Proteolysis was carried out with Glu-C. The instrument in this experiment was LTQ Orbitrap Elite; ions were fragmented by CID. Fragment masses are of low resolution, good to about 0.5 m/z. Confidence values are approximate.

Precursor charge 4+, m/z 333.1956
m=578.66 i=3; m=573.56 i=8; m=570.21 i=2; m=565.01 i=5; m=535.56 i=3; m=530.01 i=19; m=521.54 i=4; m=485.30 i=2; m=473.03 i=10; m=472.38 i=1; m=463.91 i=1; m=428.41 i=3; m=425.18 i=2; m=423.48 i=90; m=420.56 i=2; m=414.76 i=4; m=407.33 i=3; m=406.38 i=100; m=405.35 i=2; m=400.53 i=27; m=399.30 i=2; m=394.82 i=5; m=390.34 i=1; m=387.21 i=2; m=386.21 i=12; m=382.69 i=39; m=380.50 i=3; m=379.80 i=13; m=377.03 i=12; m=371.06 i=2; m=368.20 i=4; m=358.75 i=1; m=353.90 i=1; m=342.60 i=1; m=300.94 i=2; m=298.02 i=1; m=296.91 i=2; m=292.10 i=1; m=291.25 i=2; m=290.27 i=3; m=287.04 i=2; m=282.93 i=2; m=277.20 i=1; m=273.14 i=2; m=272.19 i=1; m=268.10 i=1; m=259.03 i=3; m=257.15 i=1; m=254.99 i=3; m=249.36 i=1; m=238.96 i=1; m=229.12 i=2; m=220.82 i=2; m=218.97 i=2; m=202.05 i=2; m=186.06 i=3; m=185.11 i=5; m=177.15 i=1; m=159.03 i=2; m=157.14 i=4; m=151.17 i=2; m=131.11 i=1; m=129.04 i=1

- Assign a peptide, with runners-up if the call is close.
  IASNVSARKRVE
Probability: 0.99

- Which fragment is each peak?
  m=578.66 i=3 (?); m=573.56 i=8 (y10++); m=570.21 i=2 (?); m=565.01 i=5 (?); m=535.56 i=3 (?); m=530.01 i=19 (y9++); m=521.54 i=4 (?); m=485.30 i=2 (?); m=473.03 i=10 (y8++); m=472.38 i=1 (?); m=463.91 i=1 (?); m=428.41 i=3 (?); m=425.18 i=2 (?); m=423.48 i=90 (y7++); m=420.56 i=2 (?); m=414.76 i=4 (?); m=407.33 i=3 (?); m=406.38 i=100 (y11+++); m=405.35 i=2 (?); m=400.53 i=27 (b8++ or y11-H2O+++); m=399.30 i=2 (?); m=394.82 i=5 (?); m=390.34 i=1 (?); m=387.21 i=2 (b4+ M+1); m=386.21 i=12 (b4+); m=382.69 i=39 (y10+++); m=380.50 i=3 (?); m=379.80 i=13 (y6++); m=377.03 i=12 (?); m=371.06 i=2 (?); m=368.20 i=4 (b4-H2O+); m=358.75 i=1 (?); m=353.90 i=1 (?); m=342.60 i=1 (?); m=300.94 i=2 (?); m=298.02 i=1 (?); m=296.91 i=2 (?); m=292.10 i=1 (?); m=291.25 i=2 (?); m=290.27 i=3 (?); m=287.04 i=2 (?); m=282.93 i=2 (?); m=277.20 i=1 (?); m=273.14 i=2 (?); m=272.19 i=1 (?); m=268.10 i=1 (?); m=259.03 i=3 (?); m=257.15 i=1 (?); m=254.99 i=3 (?); m=249.36 i=1 (?); m=238.96 i=1 (?); m=229.12 i=2 (y2-H2O+); m=220.82 i=2 (?); m=218.97 i=2 (?); m=202.05 i=2 (?); m=186.06 i=3 (?); m=185.11 i=5 (b2+); m=177.15 i=1 (?); m=159.03 i=2 (?); m=157.14 i=4 (a2+); m=151.17 i=2 (?); m=131.11 i=1 (?); m=129.04 i=1 (?)

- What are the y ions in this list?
  y6, y7, y8, y9, y10 and y11.

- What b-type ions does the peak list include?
  b2 and b4.